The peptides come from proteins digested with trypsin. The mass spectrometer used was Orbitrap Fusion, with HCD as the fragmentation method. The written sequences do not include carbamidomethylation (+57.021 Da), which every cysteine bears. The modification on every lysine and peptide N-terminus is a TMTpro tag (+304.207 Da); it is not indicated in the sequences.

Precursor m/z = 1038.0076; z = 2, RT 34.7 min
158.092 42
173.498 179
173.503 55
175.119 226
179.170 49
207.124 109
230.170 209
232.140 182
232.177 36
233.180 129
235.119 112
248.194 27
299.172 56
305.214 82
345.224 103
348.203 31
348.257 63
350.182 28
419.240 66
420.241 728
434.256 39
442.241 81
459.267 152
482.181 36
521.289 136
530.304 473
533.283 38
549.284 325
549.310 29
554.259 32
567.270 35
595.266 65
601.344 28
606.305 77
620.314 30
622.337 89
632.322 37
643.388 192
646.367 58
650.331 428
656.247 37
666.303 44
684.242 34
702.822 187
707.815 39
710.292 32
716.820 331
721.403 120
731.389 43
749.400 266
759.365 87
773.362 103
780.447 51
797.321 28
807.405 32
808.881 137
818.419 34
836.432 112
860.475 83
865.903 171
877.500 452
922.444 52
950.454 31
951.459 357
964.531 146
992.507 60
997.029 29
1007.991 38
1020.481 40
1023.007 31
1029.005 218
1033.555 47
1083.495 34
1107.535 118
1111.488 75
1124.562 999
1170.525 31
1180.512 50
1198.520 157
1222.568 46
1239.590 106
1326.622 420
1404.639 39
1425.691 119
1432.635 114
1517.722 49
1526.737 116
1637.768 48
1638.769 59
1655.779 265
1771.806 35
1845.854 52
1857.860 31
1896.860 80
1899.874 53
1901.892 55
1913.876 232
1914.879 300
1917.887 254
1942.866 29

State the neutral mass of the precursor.
Taking the proton mass 1.00728 off the m/z and then multiplying by 2 gives 2074.001 Da.

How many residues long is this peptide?
16 residues long.

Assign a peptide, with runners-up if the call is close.
DETVSDCSPHIANIGR
Confidence in the match: confident, 99%

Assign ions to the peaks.
158.092 y1-NH3+, 175.119 y1+, 207.124 internal PH-CO, 232.140 y2+, 235.119 internal PH, 299.172 internal IAN, 305.214 tag ion, 345.224 y3+, 348.203 internal PHI, 419.240 internal PHIA, 420.241 b1+, 442.241 y4-NH3+, 459.267 y4+, 482.181 internal CSPH, 521.289 a2+, 530.304 y5+, 533.283 internal PHIAN, 549.284 b2+, 622.337 a3+, 632.322 b3-H2O+, 643.388 y6+, 646.367 internal PHIANI, 650.331 b3+, 707.815 b10-H2O++, 716.820 b10++, 721.403 a4+, 731.389 b4-H2O+, 749.400 b4+, 773.362 b11++, 780.447 y7+, 808.881 b12++, 818.419 b5-H2O+, 836.432 b5+, 860.475 y8-NH3+, 865.903 b13++, 877.500 y8+, 922.444 b14++, 951.459 b6+, 964.531 y9+, 1029.005 parent-H2O++, 1083.495 a7+, 1107.535 y10-NH3+, 1111.488 b7+, 1124.562 y10+, 1170.525 a8+, 1180.512 b8-H2O+, 1198.520 b8+, 1222.568 y11-NH3+, 1239.590 y11+, 1326.622 y12+, 1404.639 a10+, 1425.691 y13+, 1432.635 b10+, 1526.737 y14+, 1637.768 y15-H2O+, 1638.769 y15-H2O+ M+1, 1655.779 y15+